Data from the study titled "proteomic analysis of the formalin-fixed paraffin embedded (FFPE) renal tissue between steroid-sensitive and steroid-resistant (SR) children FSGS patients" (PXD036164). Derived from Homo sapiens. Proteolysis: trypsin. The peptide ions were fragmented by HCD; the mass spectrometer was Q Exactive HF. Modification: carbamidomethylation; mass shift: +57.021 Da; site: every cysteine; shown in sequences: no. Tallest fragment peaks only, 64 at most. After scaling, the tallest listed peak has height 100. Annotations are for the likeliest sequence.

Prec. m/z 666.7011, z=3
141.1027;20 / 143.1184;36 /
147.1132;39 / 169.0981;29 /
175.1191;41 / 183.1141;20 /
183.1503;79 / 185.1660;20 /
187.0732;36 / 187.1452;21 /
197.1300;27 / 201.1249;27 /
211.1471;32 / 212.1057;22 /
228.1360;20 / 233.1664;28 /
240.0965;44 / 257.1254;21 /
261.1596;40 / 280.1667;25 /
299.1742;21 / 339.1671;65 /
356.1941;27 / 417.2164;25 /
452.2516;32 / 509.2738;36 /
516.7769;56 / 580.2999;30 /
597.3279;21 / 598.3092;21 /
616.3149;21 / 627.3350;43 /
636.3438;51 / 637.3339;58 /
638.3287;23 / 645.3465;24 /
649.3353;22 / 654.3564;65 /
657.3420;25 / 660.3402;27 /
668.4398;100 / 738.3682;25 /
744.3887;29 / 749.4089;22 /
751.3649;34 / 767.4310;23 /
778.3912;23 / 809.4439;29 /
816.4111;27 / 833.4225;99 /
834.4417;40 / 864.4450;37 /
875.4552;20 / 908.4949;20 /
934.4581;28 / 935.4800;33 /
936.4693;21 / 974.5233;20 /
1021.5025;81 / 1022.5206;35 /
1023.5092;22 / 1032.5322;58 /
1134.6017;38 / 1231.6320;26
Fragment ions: nothing assigned
Match: not identified
Precursor neutral mass: 1997.081 Da